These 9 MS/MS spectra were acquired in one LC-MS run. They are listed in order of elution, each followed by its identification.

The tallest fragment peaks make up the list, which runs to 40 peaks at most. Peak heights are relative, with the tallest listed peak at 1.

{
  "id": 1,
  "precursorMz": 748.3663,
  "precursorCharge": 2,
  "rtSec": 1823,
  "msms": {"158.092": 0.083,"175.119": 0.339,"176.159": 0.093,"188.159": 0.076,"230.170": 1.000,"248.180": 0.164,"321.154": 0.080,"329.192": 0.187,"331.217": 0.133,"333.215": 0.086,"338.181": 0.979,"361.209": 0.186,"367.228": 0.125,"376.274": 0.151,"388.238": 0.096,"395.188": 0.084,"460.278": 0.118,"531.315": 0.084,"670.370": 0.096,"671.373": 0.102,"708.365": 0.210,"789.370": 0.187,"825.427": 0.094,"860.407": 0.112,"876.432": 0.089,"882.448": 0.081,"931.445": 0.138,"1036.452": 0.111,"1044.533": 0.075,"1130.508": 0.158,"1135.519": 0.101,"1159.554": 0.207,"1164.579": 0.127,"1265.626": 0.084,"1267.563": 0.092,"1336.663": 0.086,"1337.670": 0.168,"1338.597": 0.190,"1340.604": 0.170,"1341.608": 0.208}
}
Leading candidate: (+229.16)-MVATDEQTSER, 0.99
PTMs: a TMT 6/10/11-plex tag on the N-terminus
Elemental formula: C57[13C]4H103N16[15N]O24S
Error: -0.4 ppm
Share of listed intensity explained: 32%
Observed mass: 1494.718 Da
Labelled peaks: 158.092 y1-NH3+, 175.119 y1+, 230.170 whole tag, 333.215 a1+, 361.209 b1+, 460.278 b2+, 531.315 b3+, 876.432 b6+, 1036.452 y9+, 1135.519 y10+

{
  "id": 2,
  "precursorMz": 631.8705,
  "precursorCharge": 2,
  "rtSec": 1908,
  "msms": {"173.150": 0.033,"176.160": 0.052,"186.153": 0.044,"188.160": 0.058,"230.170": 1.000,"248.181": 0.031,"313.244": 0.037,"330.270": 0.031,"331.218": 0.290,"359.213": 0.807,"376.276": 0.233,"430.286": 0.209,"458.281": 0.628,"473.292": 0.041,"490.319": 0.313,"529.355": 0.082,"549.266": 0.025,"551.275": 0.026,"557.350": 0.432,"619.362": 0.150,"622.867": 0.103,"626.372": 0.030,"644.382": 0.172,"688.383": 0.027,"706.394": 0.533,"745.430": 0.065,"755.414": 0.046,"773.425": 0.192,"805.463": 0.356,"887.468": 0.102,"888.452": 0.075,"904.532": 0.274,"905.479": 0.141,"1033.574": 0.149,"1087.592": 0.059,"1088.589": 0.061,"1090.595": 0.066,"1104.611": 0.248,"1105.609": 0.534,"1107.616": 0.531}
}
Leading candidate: (+229.16)-EVVSENK(+229.16), 0.99
PTMs: a TMT 6/10/11-plex tag on the N-terminus and a TMT 6/10/11-plex tag on K7
Elemental formula: C49[13C]8H97N11[15N]2O18
Error: -1.5 ppm
Share of listed intensity explained: 73%
Observed mass: 1261.726 Da
Labelled peaks: 230.170 whole tag, 331.218 a1+, 359.213 b1+, 376.276 y1+, 430.286 a2+, 458.281 b2+, 473.292 y2-NH3+, 490.319 y2+, 529.355 a3+, 557.350 b3+, 619.362 y3+, 622.867 parent-H2O++, 626.372 b4-H2O+, 644.382 b4+, 688.383 y4-H2O+, 706.394 y4+, 745.430 a5+, 755.414 b5-H2O+, 773.425 b5+, 805.463 y5+, 887.468 b6+, 904.532 y6+

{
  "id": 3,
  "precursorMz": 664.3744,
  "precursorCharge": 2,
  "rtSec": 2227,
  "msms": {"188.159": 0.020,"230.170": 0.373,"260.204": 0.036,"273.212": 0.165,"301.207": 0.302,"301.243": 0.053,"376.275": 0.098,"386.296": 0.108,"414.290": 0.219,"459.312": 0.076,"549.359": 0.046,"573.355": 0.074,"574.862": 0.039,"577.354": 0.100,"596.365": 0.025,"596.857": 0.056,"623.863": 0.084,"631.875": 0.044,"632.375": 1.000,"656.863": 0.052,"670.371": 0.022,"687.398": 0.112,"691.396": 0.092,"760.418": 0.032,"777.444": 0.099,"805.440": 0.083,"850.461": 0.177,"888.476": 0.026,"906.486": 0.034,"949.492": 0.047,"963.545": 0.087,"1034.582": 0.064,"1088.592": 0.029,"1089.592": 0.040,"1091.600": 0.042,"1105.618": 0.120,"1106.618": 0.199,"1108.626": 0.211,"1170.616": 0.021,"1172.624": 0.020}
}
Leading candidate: (+229.16)-AIYNNM(+15.99)K(+229.16), 0.99
PTMs: a TMT 6/10/11-plex tag on the N-terminus, oxidation on M6 and a TMT 6/10/11-plex tag on K7
Elemental formula: C53[13C]8H100N12[15N]2O16S
Error: -2.2 ppm
Share of listed intensity explained: 72%
Observed mass: 1326.734 Da
Labelled peaks: 230.170 whole tag, 273.212 a1+, 301.207 b1+, 376.275 y1+, 386.296 a2+, 414.290 b2+, 459.312 y2-CH4SO+, 549.359 a3+, 573.355 y3-CH4SO+, 577.354 b3+, 632.375 parent-CH4SO++, 687.398 y4-CH4SO+, 691.396 b4+, 777.444 a5+, 805.440 b5+, 850.461 y5-CH4SO+, 888.476 b6-CH4SO+, 963.545 y6-CH4SO+

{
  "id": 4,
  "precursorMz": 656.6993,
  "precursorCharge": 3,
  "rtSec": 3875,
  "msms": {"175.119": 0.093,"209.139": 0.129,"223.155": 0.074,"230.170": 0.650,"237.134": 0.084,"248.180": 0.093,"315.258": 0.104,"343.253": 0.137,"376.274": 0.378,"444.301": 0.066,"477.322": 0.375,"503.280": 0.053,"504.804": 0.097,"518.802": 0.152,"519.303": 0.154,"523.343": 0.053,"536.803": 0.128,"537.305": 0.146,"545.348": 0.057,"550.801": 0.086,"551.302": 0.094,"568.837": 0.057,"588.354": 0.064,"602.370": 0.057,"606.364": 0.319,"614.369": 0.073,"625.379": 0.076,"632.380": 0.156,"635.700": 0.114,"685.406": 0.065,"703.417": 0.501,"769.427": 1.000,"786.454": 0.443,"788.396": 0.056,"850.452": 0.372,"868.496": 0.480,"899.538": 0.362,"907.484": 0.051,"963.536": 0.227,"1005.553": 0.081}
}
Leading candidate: (+229.16)-ITTSAM(+15.99)LHVYETK(+229.16), 0.99
PTMs: a TMT 6/10/11-plex tag on the N-terminus, oxidation on M6 and a TMT 6/10/11-plex tag on K13
Elemental formula: C82[13C]8H148N18[15N]2O26S
Error: -2.2 ppm
Share of listed intensity explained: 82%
Observed mass: 1967.076 Da
Labelled peaks: 209.139 int HV-CO, 230.170 whole tag, 237.134 int HV, 315.258 a1+, 343.253 b1+, 376.274 y1+, 444.301 b2+, 477.322 y2+, 503.280 y6++, 545.348 b3+, 550.801 b8++, 551.302 b8++ M+1, 588.354 y3-H2O+, 606.364 y3+, 614.369 b4-H2O+, 632.380 b4+, 685.406 b5-H2O+, 703.417 b5+, 769.427 y4+, 786.454 b6-CH4SO+, 850.452 b6+, 868.496 y5+, 899.538 b7-CH4SO+, 963.536 b7+, 1005.553 y6+

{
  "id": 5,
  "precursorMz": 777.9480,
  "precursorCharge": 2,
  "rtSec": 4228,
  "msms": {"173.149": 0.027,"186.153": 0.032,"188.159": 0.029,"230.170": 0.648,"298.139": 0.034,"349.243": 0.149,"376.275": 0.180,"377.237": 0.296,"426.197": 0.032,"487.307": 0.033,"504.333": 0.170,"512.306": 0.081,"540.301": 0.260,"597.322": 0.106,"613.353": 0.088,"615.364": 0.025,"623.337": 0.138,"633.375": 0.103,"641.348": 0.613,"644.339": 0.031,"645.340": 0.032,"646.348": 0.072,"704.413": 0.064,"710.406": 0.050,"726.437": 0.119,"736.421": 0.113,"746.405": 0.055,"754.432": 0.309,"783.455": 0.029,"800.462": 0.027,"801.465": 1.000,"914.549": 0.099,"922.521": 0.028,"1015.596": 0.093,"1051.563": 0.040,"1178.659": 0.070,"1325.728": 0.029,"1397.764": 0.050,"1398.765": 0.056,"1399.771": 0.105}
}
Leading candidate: (+229.16)-FYTIPAEQK(+229.16), 0.99
PTMs: a TMT 6/10/11-plex tag on the N-terminus and a TMT 6/10/11-plex tag on K9
Elemental formula: C68[13C]8H117N13[15N]2O19
Error: -2.9 ppm
Share of listed intensity explained: 87%
Observed mass: 1553.881 Da
Labelled peaks: 230.170 whole tag, 298.139 int PAE, 349.243 a1+, 376.275 y1+, 377.237 b1+, 426.197 int PAEQ, 487.307 y2-NH3+, 504.333 y2+, 512.306 a2+, 540.301 b2+, 613.353 a3+, 615.364 y3-H2O+, 623.337 b3-H2O+, 633.375 y3+, 641.348 b3+, 704.413 y4+, 726.437 a4+, 736.421 b4-H2O+, 754.432 b4+, 783.455 y5-H2O+, 801.465 y5+, 914.549 y6+, 922.521 b6+, 1015.596 y7+, 1051.563 b7+, 1178.659 y8+

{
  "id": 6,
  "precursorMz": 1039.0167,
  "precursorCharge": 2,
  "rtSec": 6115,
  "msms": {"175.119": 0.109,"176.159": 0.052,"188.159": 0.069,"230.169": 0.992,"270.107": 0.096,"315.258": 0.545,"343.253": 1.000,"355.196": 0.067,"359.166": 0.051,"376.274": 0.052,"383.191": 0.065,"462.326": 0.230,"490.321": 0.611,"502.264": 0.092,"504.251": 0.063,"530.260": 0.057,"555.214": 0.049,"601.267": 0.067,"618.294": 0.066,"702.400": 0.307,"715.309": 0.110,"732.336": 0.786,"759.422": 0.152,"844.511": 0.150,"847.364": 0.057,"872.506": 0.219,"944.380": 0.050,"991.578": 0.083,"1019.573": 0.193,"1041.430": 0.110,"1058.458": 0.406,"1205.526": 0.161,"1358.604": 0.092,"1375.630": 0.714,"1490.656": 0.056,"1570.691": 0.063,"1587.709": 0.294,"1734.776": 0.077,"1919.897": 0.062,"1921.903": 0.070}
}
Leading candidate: (+229.16)-LFPDGLFPNDNNQNSR, 0.99
PTMs: a TMT 6/10/11-plex tag on the N-terminus
Elemental formula: C88[13C]4H138N25[15N]O29
Error: -1.9 ppm
Share of listed intensity explained: 95%
Observed mass: 2076.019 Da
Labelled peaks: 175.119 y1+, 230.169 whole tag, 270.107 int PDG, 315.258 a1+, 343.253 b1+, 359.166 y3-NH3+, 383.191 int PDGL, 462.326 a2+, 490.321 b2+, 504.251 y4+, 530.260 int PDGLF, 555.214 int PNDNN, 601.267 y5-NH3+, 618.294 y5+, 702.400 b4+, 715.309 y6-NH3+, 732.336 y6+, 759.422 b5+, 844.511 a6+, 847.364 y7+, 872.506 b6+, 944.380 y8-NH3+, 991.578 a7+, 1019.573 b7+, 1041.430 y9-NH3+, 1058.458 y9+, 1205.526 y10+, 1358.604 y12-NH3+, 1375.630 y12+, 1490.656 y13+, 1570.691 y14-NH3+, 1587.709 y14+, 1734.776 y15+

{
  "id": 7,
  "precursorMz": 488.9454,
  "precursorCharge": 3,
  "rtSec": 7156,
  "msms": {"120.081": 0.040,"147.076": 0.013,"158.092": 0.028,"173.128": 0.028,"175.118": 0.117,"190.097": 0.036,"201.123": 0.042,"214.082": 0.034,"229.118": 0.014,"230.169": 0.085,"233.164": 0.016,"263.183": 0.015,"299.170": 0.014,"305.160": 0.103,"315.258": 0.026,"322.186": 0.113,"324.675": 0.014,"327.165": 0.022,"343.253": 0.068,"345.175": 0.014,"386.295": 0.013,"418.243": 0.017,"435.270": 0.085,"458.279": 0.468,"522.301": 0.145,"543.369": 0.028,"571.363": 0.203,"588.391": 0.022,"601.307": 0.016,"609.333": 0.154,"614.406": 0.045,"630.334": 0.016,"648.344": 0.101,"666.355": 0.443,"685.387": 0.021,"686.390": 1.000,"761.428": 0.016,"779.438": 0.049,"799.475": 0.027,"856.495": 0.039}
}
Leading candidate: (+229.16)-LDLDLGSSLFR, 0.99
PTMs: a TMT 6/10/11-plex tag on the N-terminus
Elemental formula: C63[13C]4H110N15[15N]O20
Error: -2.9 ppm
Share of listed intensity explained: 92%
Observed mass: 1463.814 Da
Labelled peaks: 120.081 imm F, 158.092 y1-NH3+, 173.128 int SL-CO, 175.118 y1+, 201.123 int SL, 229.118 int DL, 230.169 whole tag, 305.160 y2-NH3+, 315.258 a1+, 322.186 y2+, 324.675 y6-H2O++, 343.253 b1+, 345.175 int LGSS, 418.243 y3-NH3+, 435.270 y3+, 458.279 b2+, 522.301 y4+, 543.369 a3+, 571.363 b3+, 609.333 y5+, 648.344 y6-H2O+, 666.355 y6+, 686.390 b4+, 761.428 y7-H2O+, 779.438 y7+, 799.475 b5+, 856.495 b6+

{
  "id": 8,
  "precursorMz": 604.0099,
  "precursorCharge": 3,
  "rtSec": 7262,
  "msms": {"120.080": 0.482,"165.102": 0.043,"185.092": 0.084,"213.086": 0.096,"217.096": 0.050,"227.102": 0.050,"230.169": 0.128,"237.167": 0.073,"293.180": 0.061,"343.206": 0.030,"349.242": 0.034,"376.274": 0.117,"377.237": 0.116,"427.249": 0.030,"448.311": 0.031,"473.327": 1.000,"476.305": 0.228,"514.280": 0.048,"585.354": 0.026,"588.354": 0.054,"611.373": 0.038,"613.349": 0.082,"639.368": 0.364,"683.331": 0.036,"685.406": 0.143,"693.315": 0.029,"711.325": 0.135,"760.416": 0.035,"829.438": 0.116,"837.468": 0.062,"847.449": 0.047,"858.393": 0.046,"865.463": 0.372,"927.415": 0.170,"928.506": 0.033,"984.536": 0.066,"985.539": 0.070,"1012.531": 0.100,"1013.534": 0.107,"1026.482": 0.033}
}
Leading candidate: (+229.16)-FVYPEFLPDPK(+229.16), 0.99
PTMs: a TMT 6/10/11-plex tag on the N-terminus and a TMT 6/10/11-plex tag on K11
Elemental formula: C84[13C]8H134N14[15N]2O21
Error: -2.2 ppm
Share of listed intensity explained: 80%
Observed mass: 1809.008 Da
Labelled peaks: 120.080 imm F, 185.092 int PD-CO, 213.086 int PD, 227.102 int PE, 230.169 whole tag, 237.167 y2++, 343.206 y4++, 349.242 a1+, 376.274 y1+, 377.237 b1+, 448.311 a2+, 473.327 y2+, 476.305 b2+, 588.354 y3+, 611.373 a3+, 639.368 b3+, 685.406 y4+, 837.468 a5+, 847.449 b5-H2O+, 865.463 b5+, 984.536 a6+, 985.539 a6+ M+1, 1012.531 b6+, 1013.534 b6+ M+1

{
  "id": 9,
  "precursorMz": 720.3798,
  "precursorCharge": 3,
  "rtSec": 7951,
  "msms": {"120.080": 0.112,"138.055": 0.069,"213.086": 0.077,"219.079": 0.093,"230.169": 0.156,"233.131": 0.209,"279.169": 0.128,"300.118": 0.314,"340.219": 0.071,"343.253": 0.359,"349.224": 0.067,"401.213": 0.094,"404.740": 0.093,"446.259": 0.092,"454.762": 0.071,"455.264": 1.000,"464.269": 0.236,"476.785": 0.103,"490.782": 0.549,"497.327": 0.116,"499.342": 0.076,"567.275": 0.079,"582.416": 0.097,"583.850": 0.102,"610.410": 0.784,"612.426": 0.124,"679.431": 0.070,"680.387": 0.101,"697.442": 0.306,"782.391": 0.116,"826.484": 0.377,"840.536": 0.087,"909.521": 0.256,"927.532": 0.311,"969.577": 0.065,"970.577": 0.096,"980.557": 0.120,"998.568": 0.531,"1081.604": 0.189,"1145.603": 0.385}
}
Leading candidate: (+229.16)-LGVLIDEFNM(+15.99)PFHPER, 0.90
PTMs: a TMT 6/10/11-plex tag on the N-terminus and oxidation on M10
Elemental formula: C96[13C]4H152N23[15N]O27S
Error: +4.2 ppm
Share of listed intensity explained: 14%
Observed mass: 2158.118 Da
Labelled peaks: 120.080 imm F, 230.169 whole tag, 343.253 b1+, 401.213 y3+, 499.342 b3+, 612.426 b4+, 782.391 y6+, 840.536 b6+, 969.577 b7+

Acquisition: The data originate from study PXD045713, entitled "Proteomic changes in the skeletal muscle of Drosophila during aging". organism=Drosophila melanogaster. Sample conditions: run type: fraction series; strain: w1118; material: thorax (skeletal muscle), male; mixed conditions: age 1 week and 8 weeks; fraction: 4. Enzymatic digestion was performed using trypsin. Data were collected with HCD fragmentation on Orbitrap Fusion.